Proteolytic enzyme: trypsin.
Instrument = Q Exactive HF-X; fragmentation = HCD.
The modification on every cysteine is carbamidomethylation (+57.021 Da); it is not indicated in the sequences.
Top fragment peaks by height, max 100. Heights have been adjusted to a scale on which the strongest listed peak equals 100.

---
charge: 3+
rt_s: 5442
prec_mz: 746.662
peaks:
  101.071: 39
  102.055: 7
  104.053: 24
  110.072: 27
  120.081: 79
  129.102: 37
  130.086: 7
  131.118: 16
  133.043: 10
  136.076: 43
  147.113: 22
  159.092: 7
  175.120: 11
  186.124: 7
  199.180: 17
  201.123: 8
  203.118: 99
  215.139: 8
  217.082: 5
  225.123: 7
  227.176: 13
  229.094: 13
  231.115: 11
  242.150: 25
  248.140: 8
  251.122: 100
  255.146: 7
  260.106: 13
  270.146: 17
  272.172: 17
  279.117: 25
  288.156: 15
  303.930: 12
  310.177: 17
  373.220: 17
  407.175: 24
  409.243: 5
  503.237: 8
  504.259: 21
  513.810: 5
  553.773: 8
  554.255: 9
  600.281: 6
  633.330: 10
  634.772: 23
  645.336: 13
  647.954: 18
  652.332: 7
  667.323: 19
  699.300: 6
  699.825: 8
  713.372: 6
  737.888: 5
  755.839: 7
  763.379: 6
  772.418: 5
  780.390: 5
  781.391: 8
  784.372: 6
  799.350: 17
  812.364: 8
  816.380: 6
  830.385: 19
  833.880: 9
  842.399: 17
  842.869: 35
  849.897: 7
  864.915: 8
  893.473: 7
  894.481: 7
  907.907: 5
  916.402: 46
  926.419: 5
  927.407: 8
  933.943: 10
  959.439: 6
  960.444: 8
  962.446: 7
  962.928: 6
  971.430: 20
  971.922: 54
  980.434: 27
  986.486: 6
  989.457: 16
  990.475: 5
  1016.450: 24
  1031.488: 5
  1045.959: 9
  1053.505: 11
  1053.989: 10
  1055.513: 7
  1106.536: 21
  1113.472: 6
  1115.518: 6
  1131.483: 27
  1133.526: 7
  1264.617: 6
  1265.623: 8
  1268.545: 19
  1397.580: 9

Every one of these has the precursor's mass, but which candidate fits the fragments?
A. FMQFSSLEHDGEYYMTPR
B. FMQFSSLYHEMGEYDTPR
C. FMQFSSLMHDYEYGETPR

Candidate A, FMQFSSLEHDGEYYMTPR.

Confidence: 99%
Fragment assignments:
101.071 → Q immonium
102.055 → E immonium
104.053 → M immonium
110.072 → H immonium
120.081 → F immonium
136.076 → Y immonium
175.120 → y(1)
201.123 → internal SL
251.122 → a(2)
255.146 → y(2)-NH3
260.106 → internal MQ
270.146 → internal SSL-H2O
272.172 → y(2)
279.117 → b(2)
288.156 → internal SSL
373.220 → y(3)
407.175 → b(3)
504.259 → y(4)
554.255 → b(9)++
634.772 → y(10)++
667.323 → y(5)
699.300 → y(11)++
755.839 → y(12)++
799.350 → y(13)++
830.385 → y(6)
842.869 → y(14)++
916.402 → y(15)++
959.439 → y(7)
971.430 → y(16)-H2O++
971.922 → y(16)-NH3++
980.434 → y(16)++
1016.450 → y(8)
1045.959 → y(17)++
1113.472 → y(9)-H2O
1131.483 → y(9)
1268.545 → y(10)
1397.580 → y(11)
Apparently also in the isolation window: IQEPAHLDFMCLQNEVYK (3+, m/z 745.69): y(1) 147.113, b(2) 242.150, y(2) 310.177, y(3) 409.243, y(5) 652.332, y(6) 780.390, y(7) 893.473, y(8) 1053.505